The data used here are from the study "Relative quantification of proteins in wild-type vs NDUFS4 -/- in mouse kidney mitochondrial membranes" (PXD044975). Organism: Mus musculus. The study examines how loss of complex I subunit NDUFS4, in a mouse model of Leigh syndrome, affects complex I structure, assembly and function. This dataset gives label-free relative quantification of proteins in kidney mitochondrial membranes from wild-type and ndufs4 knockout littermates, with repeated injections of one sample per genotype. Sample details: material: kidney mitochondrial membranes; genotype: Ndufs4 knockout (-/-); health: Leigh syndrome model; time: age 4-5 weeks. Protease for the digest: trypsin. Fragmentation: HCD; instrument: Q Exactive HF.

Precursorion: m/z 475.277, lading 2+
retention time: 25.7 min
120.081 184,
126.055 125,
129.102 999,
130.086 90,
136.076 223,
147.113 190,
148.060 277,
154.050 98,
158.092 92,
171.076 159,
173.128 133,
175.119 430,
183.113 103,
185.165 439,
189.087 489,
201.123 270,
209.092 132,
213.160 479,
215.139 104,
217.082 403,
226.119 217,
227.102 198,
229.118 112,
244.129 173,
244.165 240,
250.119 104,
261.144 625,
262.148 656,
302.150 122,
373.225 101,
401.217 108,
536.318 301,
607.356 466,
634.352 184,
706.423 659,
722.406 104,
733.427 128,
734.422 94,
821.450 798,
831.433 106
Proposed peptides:
#1 KDIASLFR, likely, 70%
Marked peaks: 120.08: imm F; 158.09: y1-NH3; 175.12: y1; 226.12: b2-H2O; 227.10: b2-NH3; 244.13: b2; 706.42: y6; 821.45: y7